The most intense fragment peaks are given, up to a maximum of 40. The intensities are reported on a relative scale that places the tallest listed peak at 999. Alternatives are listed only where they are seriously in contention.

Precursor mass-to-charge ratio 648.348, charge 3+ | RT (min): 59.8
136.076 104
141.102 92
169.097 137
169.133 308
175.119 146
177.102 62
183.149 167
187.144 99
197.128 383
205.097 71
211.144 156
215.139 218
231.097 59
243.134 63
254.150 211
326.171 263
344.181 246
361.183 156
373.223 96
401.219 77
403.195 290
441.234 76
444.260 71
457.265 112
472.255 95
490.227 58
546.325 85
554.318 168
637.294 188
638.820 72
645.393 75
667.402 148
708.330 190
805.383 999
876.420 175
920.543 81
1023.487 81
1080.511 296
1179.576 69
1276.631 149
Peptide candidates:
- ITEIPIPVGFAPAFEGER [0.99]
PTMs: none
Theoretical neutral mass: 1942.0200 Da
Explained intensity: 89%
Backbone bonds with an ion: 15 of 17
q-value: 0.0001
Observed mass: 1942.022 Da
Annotation: 175.119 is y1; 361.183 is y3; 490.227 is y4; 637.294 is y5; 708.330 is y6; 805.383 is y7; 403.195 is y7^2; 876.420 is y8; 1023.487 is y9; 1080.511 is y10; 1179.576 is y11; 1276.631 is y12; 638.820 is y12^2; 215.139 is b2; 344.181 is b3; 457.265 is b4; 554.318 is b5; 667.402 is b6; 920.543 is b9; 197.128 is b2-18; 326.171 is b3-18; 187.144 is a2; 141.102 is int(AP-28); 169.097 is int(AP); 177.102 is int(GF-28); 183.149 is int(IP-28); 205.097 is int(GF); 211.144 is int(IP); 231.097 is int(TE); 243.134 is int(EI); 254.150 is int(PVG); 401.219 is int(PVGF); 441.234 is int(TEIP); 472.255 is int(PVGFA)

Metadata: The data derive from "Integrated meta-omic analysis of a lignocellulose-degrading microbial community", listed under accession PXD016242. Conditions of this sample: organism: SEM1b microbial consortium (Ruminiclostridium thermocellum, Coprothermobacter proteolyticus, Methanothermobacter thermautotrophicus and others); material: cells from culture; medium: spruce cellulose medium; time: 23 h. Protease: trypsin. Precursors were fragmented using HCD; instrument: Q Exactive.